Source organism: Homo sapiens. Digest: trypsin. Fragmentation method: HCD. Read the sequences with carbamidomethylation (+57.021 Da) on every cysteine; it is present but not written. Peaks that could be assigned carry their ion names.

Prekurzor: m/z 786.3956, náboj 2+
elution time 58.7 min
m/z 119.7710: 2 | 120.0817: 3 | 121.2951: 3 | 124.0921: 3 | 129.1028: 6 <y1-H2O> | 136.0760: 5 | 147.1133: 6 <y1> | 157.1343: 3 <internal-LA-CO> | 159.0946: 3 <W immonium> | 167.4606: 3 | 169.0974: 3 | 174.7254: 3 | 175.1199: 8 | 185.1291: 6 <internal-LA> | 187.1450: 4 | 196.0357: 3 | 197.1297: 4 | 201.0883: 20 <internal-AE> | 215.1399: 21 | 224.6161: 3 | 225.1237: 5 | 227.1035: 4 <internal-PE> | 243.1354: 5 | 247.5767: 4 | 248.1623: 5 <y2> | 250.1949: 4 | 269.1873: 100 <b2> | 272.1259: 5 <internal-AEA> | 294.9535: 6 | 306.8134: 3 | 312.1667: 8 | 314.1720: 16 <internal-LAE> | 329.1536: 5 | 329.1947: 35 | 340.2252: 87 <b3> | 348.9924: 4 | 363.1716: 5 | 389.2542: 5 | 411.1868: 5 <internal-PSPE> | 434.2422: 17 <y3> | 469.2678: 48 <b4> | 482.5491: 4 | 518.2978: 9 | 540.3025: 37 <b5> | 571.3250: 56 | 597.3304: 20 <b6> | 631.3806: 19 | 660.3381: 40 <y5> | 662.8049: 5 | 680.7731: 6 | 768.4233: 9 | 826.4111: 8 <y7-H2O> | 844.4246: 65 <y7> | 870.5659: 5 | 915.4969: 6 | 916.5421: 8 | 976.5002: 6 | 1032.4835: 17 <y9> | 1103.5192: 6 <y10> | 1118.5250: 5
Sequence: [+42.0106]-LLAEAGMPSPEWTK
How sure: 0.99
Other contenders: none
Modifications: acetylation on the N-terminus | Share of listed intensity explained: 64% | Protein match: Pseudouridylate synthase TRUB1 (TRUB1, Q8WWH5) | Location: 93-106 | Precursor neutral mass: 1570.777 Da | Stretches of unproven order: L1-L2, P8-S9, P10-E11